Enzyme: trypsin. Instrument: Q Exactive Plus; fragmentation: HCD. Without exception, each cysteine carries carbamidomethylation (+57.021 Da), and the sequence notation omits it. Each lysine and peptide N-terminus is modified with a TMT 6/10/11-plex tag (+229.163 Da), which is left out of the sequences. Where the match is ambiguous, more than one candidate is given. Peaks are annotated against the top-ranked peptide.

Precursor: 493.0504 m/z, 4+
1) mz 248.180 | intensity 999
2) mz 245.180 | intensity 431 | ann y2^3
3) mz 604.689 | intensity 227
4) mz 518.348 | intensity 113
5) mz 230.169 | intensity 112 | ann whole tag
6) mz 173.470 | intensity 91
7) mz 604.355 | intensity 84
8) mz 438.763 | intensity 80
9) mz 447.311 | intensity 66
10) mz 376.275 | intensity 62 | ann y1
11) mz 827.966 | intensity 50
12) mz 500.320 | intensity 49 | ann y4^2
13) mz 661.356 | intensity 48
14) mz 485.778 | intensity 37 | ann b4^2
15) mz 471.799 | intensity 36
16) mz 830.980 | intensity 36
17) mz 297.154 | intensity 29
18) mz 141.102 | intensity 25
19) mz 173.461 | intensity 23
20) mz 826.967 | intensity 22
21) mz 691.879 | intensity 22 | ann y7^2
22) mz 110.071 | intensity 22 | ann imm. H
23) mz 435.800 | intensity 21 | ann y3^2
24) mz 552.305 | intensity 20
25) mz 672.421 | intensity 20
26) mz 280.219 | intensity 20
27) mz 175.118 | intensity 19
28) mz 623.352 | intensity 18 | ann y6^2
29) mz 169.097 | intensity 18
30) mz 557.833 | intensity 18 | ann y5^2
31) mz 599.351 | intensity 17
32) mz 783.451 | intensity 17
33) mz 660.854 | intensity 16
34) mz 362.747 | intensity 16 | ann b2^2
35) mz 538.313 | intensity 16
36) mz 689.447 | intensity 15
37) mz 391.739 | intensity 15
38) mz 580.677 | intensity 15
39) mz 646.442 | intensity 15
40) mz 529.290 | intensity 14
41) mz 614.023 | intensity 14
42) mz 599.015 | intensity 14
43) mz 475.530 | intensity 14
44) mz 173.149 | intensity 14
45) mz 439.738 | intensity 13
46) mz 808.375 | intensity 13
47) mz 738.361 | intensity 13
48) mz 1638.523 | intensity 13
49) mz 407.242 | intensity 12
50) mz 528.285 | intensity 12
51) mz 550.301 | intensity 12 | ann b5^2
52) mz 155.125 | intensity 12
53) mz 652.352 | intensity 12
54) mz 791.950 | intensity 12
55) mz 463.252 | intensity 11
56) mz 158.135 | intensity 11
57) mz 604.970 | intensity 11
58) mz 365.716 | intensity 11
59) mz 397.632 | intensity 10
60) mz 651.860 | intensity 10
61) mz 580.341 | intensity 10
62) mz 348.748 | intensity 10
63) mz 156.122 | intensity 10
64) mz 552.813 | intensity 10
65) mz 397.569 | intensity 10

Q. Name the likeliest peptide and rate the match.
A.
  KHMDEHKK: 99%